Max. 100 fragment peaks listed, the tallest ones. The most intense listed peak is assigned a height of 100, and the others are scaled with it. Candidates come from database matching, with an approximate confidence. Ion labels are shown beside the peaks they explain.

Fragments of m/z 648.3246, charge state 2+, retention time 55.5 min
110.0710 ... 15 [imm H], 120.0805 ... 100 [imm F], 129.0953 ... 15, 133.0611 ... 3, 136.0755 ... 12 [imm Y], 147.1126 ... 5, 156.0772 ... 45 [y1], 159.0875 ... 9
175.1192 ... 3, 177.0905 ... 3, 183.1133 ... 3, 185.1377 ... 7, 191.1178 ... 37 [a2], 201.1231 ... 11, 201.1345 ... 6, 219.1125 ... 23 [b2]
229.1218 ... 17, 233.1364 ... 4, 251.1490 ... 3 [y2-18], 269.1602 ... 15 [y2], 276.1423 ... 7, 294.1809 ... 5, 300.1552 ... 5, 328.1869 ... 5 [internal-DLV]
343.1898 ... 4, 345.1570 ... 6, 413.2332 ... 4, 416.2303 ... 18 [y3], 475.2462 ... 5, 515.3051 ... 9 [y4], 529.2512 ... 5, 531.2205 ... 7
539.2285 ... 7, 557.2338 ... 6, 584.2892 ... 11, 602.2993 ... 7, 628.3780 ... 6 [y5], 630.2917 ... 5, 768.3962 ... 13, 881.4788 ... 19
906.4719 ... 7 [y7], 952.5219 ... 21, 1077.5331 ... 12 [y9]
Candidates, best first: {"FAGNYDLVFLH": "near certain, 99%"}
Molecular formula: C63H86N14O16 | Matched intensity: 58% | Bond coverage: 7 of 10 | Order taken from the database: F1-A2, G3-N4, Y5-D6

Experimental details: Protease used: trypsin.